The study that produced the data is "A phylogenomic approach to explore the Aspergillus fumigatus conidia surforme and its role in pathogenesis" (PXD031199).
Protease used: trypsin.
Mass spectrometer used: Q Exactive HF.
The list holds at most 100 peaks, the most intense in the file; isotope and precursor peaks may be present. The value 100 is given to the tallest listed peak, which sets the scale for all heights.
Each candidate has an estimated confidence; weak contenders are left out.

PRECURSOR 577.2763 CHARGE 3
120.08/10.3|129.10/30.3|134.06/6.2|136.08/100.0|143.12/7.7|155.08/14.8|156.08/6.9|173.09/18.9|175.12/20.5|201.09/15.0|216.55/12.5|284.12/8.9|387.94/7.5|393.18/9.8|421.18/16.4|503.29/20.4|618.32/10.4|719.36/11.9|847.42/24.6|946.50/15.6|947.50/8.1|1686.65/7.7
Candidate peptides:
#1 EAYPGEHVQTDSQIR	almost certain
PTMs: none; Chemical formula: C73H112N22O27; Calculated mass: 1728.8067 Da; Share of listed intensity explained: 74%; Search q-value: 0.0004; Residues whose order the peaks leave open: E1-A2, Y3-H7, S12-I14
Explained peaks: 136.08 immonium Y, 155.08 int(PG), 173.09 a2, 175.12 y1, 201.09 b2, 284.12 int(PGE), 421.18 int(PGEH), 503.29 y4, 618.32 y5, 719.36 y6, 847.42 y7, 946.50 y8, 947.50 y8 M+1